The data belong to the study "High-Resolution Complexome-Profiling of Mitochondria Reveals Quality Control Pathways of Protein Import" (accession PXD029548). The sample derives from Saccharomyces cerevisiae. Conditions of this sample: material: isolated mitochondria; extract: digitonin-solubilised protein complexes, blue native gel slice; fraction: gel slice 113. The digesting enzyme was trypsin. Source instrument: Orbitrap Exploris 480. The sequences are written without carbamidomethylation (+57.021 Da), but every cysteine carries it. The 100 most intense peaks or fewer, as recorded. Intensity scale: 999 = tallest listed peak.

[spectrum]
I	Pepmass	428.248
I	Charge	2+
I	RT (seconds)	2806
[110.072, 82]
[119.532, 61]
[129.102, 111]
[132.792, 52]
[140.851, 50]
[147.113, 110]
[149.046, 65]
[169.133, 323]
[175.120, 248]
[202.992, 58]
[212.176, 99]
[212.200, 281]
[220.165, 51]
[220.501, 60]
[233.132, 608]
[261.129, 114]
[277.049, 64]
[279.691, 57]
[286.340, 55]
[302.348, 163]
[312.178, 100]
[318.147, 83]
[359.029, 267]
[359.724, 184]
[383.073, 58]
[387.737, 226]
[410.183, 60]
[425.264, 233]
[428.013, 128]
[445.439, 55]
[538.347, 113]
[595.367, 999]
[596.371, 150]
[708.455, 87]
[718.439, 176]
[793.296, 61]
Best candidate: M(+15.99)IGILHR
Reliability: confident, 99%
Could also be: nothing close
PTMs: oxidation on M1
Calculated mass: 854.4796 Da
Organism: Saccharomyces cerevisiae
Observed mass: 854.481 Da
Order taken from the database: none
Peak labels:
175.120 y1
312.178 y2
425.264 y3
538.347 y4
595.367 y5
708.455 y6
261.129 b2
318.147 b3
233.132 a2
110.072 imm(H)
596.371 y5 13C